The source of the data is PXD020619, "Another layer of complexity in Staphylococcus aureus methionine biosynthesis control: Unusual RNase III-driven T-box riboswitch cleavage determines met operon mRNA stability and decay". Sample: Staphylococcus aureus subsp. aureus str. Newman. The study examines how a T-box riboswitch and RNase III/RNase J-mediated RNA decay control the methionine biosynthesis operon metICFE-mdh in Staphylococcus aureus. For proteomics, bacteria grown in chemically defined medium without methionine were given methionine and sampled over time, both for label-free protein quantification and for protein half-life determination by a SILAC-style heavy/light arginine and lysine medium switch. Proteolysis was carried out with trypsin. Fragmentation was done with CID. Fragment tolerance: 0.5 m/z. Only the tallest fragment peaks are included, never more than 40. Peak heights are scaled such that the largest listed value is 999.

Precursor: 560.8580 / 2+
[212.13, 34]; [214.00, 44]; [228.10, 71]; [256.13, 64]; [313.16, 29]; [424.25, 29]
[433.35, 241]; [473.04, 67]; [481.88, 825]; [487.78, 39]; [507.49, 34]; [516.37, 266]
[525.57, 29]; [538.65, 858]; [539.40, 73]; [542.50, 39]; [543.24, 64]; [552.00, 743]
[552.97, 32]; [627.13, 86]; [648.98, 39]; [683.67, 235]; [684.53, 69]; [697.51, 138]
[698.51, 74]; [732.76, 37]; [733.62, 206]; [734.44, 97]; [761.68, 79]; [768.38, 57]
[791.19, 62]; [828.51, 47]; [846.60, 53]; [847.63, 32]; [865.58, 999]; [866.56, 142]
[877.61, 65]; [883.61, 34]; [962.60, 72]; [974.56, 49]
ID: [+57.0215]-TPPAPVLLKK
ID confidence: medium, 75%
Precursor neutral mass: 1119.701 Da
Interpreted peaks:
228.10,a(2)
256.13,b(2)
424.25,b(4)
433.35,y(8)++
481.88,y(9)++
552.00,prec-H2O++
697.51,y(6)
698.51,y(6) 13C
828.51,b(8)-H2O
846.60,b(8)
865.58,y(8)
866.56,y(8) 13C
962.60,y(9)
974.56,b(9)